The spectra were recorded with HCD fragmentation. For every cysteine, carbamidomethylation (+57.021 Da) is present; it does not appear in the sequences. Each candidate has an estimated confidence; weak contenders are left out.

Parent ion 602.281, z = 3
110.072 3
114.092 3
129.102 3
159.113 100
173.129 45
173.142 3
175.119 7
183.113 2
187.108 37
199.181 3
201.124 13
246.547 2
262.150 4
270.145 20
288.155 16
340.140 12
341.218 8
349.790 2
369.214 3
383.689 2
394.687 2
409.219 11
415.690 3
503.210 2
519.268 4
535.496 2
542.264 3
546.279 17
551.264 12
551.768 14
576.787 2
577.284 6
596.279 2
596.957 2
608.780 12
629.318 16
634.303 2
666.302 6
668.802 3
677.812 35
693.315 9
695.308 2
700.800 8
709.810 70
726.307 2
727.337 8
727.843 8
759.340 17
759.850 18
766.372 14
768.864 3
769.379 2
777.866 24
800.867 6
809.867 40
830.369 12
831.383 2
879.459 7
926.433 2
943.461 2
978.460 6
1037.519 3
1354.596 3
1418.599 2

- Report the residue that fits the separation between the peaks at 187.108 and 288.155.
  Observed difference: 101.047. Matching residue: threonine (T). Residue mass: 101.048.

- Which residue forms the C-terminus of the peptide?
  R = arginine.

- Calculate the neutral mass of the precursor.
  Taking the proton mass 1.00728 off the m/z and then multiplying by 3 gives 1803.821 Da.

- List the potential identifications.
  SVTVSDDGTLHM[Oxidation]HFSR
Confidence: 0.99
Alternatives: none in contention

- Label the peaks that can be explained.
  110.072	immonium H
159.113	a2
173.129	internal VT-CO
175.119	y1
183.113	internal VT-H2O
187.108	b2
201.124	internal VT
262.150	y2
270.145	b3-H2O
288.155	b3
369.214	b4-H2O
383.689	y6-CH4SO++
409.219	y3
415.690	y6++
519.268	y9-CH4SO++
542.264	y9-H2O++
546.279	y4
551.264	y9++
551.768	y9++ isotope
596.279	prec-H2O+++
608.780	y10++
629.318	y5-CH4SO
666.302	y11++
677.812	y12-CH4SO++
693.315	y5
700.800	y12-H2O++
709.810	y12++
759.340	y13++
766.372	y6-CH4SO
777.866	y14-CH4SO++
800.867	y14-H2O++
809.867	y14++
830.369	y6
879.459	y7-CH4SO
926.433	y7-NH3
943.461	y7
1418.599	y12

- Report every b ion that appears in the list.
  b2 and b3.

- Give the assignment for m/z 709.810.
  The m/z 709.810 peak is y12++, meaning the last 12 residues (SDDGTLHMHFSR), charge 2+.

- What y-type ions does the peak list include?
  y1, y2, y3, y4, y5, y6, y7, y9, y10, y11, y12, y13 and y14.